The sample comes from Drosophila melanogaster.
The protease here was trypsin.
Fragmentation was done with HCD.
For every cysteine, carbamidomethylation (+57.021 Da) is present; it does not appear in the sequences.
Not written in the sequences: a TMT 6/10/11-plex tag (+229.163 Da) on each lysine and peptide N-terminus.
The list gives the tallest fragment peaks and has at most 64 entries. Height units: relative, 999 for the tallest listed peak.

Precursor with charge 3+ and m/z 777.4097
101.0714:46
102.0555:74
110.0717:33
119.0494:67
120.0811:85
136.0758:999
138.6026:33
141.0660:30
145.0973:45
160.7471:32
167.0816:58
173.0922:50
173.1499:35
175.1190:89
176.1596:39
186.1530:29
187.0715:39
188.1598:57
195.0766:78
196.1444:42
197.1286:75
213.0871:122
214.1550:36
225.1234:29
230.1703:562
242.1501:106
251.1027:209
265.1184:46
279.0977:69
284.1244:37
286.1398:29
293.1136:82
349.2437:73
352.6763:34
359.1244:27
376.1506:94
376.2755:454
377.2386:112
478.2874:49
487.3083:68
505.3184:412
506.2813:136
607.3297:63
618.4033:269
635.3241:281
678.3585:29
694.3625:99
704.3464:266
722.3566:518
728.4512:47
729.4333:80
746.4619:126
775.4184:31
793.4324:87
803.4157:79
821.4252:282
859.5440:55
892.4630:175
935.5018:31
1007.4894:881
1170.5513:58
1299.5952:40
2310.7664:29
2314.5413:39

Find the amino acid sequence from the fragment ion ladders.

The neutral mass is 2329.207 Da for the 3+ precursor at m/z 777.4097.

y ladder, read from the C-terminal end, beginning with water plus a proton (19.018):
y1 376.2755: +357.2577 = K(+229.16)
y2 505.3184: +129.0429 = E
y3 618.4033: +113.0849 = L/I
y4 746.4619: +128.0586 = Q
y5 859.5440: +113.0821 = L/I
From the last y ion up to MH+: 1470.67 = an unresolved gap

b series from the N-terminal end, starting value H+ (1.007):
b1 377.2386: +376.2313 = F with the terminal +229.16
b2 506.2813: +129.0427 = E
b3 635.3241: +129.0428 = E
b4 722.3566: +87.0325 = S
b5 821.4252: +99.0686 = V
b6 892.4630: +71.0378 = A
b7 1007.4894: +115.0264 = D
b8 1170.5513: +163.0619 = Y
b9 1299.5952: +129.0439 = E

Between the cleavages of b 1299.5952 and y 859.5440, by the precursor mass: 172.08 = a gap, perhaps A + T

Combined: FEESVADYE<172.08>LQLEK. These steps give only the mass of each gap. Mass does not tell L from I, so L stands for either.

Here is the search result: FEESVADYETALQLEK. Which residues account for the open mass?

TA weighs 172.085, for the gap of 172.08.
Calculated mass 2329.210 Da; observed 2329.207 Da.

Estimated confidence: 0.99
What each peak is: immonium Q 101.0714; immonium E 102.0555; immonium F 120.0811; immonium Y 136.0758; int TA-CO 145.0973; int TA 173.0922; int AD 187.0715; int LQ-CO 214.1550; tag ion 230.1703; int LQ 242.1501; int DY-CO 251.1027; int YE-CO 265.1184; int DY 279.0977; int VAD 286.1398; int YE 293.1136; a1 349.2437; y1 376.2755; b1 377.2386; a2 478.2874; y2-H2O 487.3083; y2 505.3184; b2 506.2813; a3 607.3297; y3 618.4033; b3 635.3241; a4 694.3625; b4-H2O 704.3464; b4 722.3566; y4-H2O 728.4512; y4-NH3 729.4333; y4 746.4619; a5 793.4324; b5-H2O 803.4157; b5 821.4252; y5 859.5440; b6 892.4630; b7 1007.4894; b8 1170.5513; b9 1299.5952